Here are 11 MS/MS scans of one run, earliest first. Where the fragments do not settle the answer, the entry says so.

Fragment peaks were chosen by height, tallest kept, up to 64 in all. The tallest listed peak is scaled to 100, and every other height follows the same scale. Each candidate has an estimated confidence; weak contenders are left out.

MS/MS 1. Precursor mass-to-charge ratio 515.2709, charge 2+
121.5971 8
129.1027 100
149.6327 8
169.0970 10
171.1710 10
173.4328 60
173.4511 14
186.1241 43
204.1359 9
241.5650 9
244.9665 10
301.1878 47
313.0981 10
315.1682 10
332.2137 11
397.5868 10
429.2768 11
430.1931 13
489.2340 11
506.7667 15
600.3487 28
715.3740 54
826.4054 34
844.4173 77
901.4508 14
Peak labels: y1-H2O = 129.10 | b2-NH3 = 169.10 | b2 = 186.12 | y2 = 204.14 | y3 = 301.19 | b3 = 315.17 | y4 = 429.28 | b4 = 430.19 | y6 = 600.35 | y7 = 715.37 | b8 = 826.41 | y8 = 844.42
Peptide call: GKEDGNKPGK (99%)
Modified residues: none
Calculated mass: 1028.5251 Da
Error: +2.1 ppm
Bonds covered: 6 of 9
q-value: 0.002
Specificity: one end was not made by the enzyme

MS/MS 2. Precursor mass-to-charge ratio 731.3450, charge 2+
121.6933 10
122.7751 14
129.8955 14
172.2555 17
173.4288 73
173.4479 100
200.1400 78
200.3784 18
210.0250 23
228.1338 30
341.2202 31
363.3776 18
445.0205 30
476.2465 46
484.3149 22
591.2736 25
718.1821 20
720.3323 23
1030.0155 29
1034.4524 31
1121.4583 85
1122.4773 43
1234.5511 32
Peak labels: a2 = 200.14 | b2 = 228.13 | b3 = 341.22 | y5 = 476.25 | y6 = 591.27 | y10 = 1034.45 | y11 = 1121.46 | y12 = 1234.55
Peptide call: NLLSGEQQ(+0.98)DGNASK (45%); NLLSGEQ(+0.98)QDGNASK (40%); other (15%)

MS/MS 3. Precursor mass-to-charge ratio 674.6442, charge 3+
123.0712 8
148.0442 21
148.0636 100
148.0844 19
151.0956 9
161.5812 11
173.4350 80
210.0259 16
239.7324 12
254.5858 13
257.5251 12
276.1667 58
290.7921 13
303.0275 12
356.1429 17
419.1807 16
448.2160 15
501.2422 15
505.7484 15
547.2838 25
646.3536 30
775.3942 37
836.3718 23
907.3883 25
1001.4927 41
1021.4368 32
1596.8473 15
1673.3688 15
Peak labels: y2 = 276.17 | internal PEE = 356.14 | y4 = 448.22 | y9 2+ = 501.24 | y5 = 547.28 | y6 = 646.35 | y7 = 775.39 | b9 = 907.39 | y9 = 1001.49 | b10 = 1021.44
Peptide call: PVTHDDGNANPEEVVGDTR (90%)
Modified residues: none
Calculated mass: 2020.9086 Da
Error: +1.1 ppm
Bonds covered: 7 of 18
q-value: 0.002
Specificity: one end was not made by the enzyme

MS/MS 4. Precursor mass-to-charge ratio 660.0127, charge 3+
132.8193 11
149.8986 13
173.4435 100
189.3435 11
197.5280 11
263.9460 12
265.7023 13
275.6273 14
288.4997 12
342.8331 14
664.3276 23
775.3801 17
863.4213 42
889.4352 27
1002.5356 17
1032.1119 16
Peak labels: y7 = 664.33 | y9 = 863.42 | b8 = 889.44
Peptide call: MLAHPPQNLIAQSQSGTGK (90%)
Modified residues: none
Calculated mass: 1977.0102 Da
Error: +3.1 ppm
Bonds covered: 3 of 18
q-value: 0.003
Specificity: one end was not made by the enzyme

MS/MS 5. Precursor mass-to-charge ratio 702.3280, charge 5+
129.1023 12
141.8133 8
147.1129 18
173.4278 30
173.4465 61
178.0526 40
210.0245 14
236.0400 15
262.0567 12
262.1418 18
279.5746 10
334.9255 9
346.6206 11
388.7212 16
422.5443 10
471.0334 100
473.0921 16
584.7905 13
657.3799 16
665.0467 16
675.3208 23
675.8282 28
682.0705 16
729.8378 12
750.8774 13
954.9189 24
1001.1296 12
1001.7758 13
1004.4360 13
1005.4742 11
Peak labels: y1-H2O = 129.10 | y1 = 147.11 | y2 = 262.14 | b7-H2O 2+ = 388.72 | b11 3+ = 422.54 | b10 2+ = 584.79 | b6 = 657.38 | y11 2+ = 675.32 | y11 2+ iso1 = 675.83 | y16 2+ = 954.92 | b26 3+ = 1001.13 | y17 2+ = 1004.44
Peptide call: RPAFGKHENMPPHVEADEDIRDEQDSMLDK via the M+1 peak (90%)
Modified residues: none
Calculated mass: 3505.5991 Da
Bonds covered: 9 of 29
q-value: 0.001

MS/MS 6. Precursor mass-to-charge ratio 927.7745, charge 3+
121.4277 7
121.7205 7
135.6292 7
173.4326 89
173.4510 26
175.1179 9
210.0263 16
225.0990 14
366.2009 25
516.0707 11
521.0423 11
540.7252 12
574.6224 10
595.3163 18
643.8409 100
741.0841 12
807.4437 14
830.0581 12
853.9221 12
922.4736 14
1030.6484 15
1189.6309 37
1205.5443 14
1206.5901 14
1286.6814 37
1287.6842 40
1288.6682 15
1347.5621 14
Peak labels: y1 = 175.12 | y10 2+ = 595.32 | y11 2+ = 643.84 | y6 = 807.44 | y7 = 922.47 | y10 = 1189.63 | y11 = 1286.68 | y11 iso1 = 1287.68
Peptide call: ESSENKPC(+57.02)EASTSSPPGLDYQELVR via the M+1 peak (55%); other (45%)

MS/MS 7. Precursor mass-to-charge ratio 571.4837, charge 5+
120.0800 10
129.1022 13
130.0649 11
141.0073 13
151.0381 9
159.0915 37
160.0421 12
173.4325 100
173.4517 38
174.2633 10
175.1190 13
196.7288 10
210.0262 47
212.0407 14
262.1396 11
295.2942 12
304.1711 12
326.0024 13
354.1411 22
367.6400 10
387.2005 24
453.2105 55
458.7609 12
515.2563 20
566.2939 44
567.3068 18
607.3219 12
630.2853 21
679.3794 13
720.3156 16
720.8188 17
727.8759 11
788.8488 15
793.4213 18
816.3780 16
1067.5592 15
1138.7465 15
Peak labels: immonium W = 159.09 | y1 = 175.12 | b3 = 354.14 | y3 = 387.20 | b4 = 453.21 | y4 = 515.26 | b5 = 566.29 | y5 = 630.29 | b6 = 679.38 | y11 2+ = 720.32 | y11 2+ iso1 = 720.82 | y12 2+ = 788.85 | b7 = 793.42
Peptide call: DTHVIINLWALHHDKNEWDQPDR via the M+1 peak (99%)
Modified residues: none
Calculated mass: 2851.3790 Da
Bonds covered: 11 of 22
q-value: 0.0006

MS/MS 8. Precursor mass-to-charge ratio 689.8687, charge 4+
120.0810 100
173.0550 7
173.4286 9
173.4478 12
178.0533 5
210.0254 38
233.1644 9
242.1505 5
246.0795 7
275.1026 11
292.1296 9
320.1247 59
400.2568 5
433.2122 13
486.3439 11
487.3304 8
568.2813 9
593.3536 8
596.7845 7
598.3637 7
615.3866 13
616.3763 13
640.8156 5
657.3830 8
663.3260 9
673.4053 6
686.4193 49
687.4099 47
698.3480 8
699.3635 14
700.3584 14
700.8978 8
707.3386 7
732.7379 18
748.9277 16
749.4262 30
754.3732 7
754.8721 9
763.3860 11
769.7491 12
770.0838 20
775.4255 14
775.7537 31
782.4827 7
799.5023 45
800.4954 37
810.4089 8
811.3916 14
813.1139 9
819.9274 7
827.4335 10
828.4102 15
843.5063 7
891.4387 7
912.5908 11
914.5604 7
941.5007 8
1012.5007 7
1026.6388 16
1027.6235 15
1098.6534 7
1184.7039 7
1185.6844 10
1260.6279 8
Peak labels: immonium F = 120.08 | y7 2+ = 400.26 | y6 = 686.42 | y12 2+ = 700.90 | y13 2+ = 749.43 | y7-NH3 = 782.48 | y7 = 799.50
Peptide call: VISHYAGQDATDPFVAFHINKGLVR via the M+1 peak (45%); other (55%)

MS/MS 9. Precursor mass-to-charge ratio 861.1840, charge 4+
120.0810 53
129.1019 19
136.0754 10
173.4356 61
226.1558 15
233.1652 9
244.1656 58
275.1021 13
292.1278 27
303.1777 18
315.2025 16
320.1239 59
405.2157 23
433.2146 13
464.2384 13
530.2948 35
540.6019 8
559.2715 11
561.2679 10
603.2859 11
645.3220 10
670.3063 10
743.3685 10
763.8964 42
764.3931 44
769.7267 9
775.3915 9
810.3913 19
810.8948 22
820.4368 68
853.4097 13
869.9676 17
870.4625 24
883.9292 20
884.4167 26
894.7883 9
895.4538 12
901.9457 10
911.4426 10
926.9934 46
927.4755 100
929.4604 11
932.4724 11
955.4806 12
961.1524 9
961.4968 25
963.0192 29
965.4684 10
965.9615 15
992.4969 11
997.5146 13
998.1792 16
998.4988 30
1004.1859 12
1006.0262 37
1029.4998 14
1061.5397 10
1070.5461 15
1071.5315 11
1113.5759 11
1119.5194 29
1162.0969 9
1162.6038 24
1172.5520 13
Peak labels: no ion series assigned
Peptide call: not identified

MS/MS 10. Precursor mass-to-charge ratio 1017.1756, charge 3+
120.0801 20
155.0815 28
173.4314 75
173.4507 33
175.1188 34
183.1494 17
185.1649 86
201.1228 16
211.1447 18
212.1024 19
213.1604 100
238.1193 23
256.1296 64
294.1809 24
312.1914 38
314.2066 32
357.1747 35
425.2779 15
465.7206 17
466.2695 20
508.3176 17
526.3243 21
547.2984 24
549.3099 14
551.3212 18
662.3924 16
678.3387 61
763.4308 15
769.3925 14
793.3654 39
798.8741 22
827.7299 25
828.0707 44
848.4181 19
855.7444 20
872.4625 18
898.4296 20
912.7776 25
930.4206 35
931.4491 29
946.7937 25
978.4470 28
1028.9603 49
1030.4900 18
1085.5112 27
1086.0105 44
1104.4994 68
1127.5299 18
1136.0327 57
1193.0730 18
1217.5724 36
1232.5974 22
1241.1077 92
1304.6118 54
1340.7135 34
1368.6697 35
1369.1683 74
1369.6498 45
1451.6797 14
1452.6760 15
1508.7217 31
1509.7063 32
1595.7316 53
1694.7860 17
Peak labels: immonium F = 120.08 | y1 = 175.12 | a2 = 185.16 | b2 = 213.16 | internal TPG-H2O = 238.12 | internal TPG = 256.13 | b3 = 314.21 | y7 2+ = 465.72 | internal PTPGL = 466.27 | y16 2+ = 898.43 | y25 3+ = 912.78 | y7 = 930.42 | y17 2+ = 978.45 | y18 2+ = 1028.96 | y19 2+ = 1085.51 | y19 2+ iso1 = 1086.01 | y9 = 1104.50 | y20-NH3 2+ = 1127.53 | y20 2+ = 1136.03 | y10 = 1217.57 | y11 = 1304.61 | y25 2+ = 1368.67 | y25 2+ iso1 = 1369.17 | y12 = 1451.68 | y12 iso1 = 1452.68 | y13 = 1508.72 | y14 = 1595.73 | y15 = 1694.79
Peptide call: LVTPTPGLTLTC(+57.02)TVSGFSLSSYDMGW(+3.99)VR (75%); other (25%)

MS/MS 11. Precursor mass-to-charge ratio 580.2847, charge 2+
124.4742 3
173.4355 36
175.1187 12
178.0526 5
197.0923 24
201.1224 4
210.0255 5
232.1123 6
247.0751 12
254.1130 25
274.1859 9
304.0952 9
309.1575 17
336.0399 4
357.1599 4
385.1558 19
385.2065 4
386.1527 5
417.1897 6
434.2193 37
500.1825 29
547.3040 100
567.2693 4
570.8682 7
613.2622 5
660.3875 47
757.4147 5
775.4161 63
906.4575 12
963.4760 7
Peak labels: y1 = 175.12 | b2 = 197.09 | internal MD = 247.08 | b3 = 254.11 | y2 = 274.19 | internal GMD = 304.10 | a4 = 357.16 | b4 = 385.16 | y3-NH3 = 417.19 | y3 = 434.22 | b5 = 500.18 | y4 = 547.30 | b6 = 613.26 | y5 = 660.39 | y6 = 775.42 | y7 = 906.46 | y8 = 963.48
Peptide call: VN(-17.03)GMDILC(+57.02)VR (75%); other (25%)

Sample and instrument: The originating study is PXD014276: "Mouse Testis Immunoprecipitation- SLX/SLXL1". The sample analysed here came from Mus musculus. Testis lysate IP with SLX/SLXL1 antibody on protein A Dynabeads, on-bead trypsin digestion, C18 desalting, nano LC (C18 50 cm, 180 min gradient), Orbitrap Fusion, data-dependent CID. The enzyme used for digestion was trypsin. Fragmentation = HCD.